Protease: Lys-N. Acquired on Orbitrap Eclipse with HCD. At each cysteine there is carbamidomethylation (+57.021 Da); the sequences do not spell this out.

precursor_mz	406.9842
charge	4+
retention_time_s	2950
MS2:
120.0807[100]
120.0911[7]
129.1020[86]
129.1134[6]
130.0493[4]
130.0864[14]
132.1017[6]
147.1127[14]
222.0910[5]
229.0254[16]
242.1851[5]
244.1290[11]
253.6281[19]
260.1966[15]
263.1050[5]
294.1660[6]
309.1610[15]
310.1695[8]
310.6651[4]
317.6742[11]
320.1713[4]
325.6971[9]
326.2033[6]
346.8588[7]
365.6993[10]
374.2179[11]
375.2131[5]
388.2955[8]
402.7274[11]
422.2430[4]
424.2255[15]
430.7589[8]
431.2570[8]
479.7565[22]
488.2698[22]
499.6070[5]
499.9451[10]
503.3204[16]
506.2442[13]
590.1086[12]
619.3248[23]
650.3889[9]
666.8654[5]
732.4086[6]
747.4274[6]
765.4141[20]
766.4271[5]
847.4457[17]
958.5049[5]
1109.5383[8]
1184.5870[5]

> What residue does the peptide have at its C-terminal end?
K, that is, lysine.

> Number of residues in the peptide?
It has 13 residues.

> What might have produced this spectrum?
* KHRPDLIDFDKLK (prob. 99%)

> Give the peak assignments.
imm F = 120.0807, y1-H2O = 129.1020, imm R = 129.1134, y1-NH3 = 130.0864, y1 = 147.1127, y2-H2O = 242.1851, int. DK = 244.1290, y2 = 260.1966, int. DF = 263.1050, int. HR = 294.1660, b5-NH3 2+ = 309.1610, b5 2+ = 317.6742, y5 2+ = 325.6971, b6-NH3 2+ = 365.6993, b6 2+ = 374.2179, y3 = 388.2955, precursor-NH3 4+ = 402.7274, b7-NH3 2+ = 422.2430, b7 2+ = 430.7589, b7 2+ 13C = 431.2570, b8-NH3 2+ = 479.7565, b8 2+ = 488.2698, y12 3+ = 499.6070, y4 = 503.3204, int. HRPD = 506.2442, b10 2+ = 619.3248, y5 = 650.3889, b6 = 747.4274, y6 = 765.4141, b8-NH3 = 958.5049

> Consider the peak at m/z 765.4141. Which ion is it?
The peak at m/z 765.4141 is the ion y6, which here means the last 6 residues (DFDKLK), charge 1+.

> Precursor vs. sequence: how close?
By calculation the m/z is 406.9847, which means an error of -1.2 ppm.

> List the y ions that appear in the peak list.
y1, y2, y3, y4, y5, y6 and y12.

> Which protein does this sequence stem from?
Spectrin beta chain, erythrocytic (SPTB, P11277), residues 214 to 226; it is shared, with other genes numbering 1.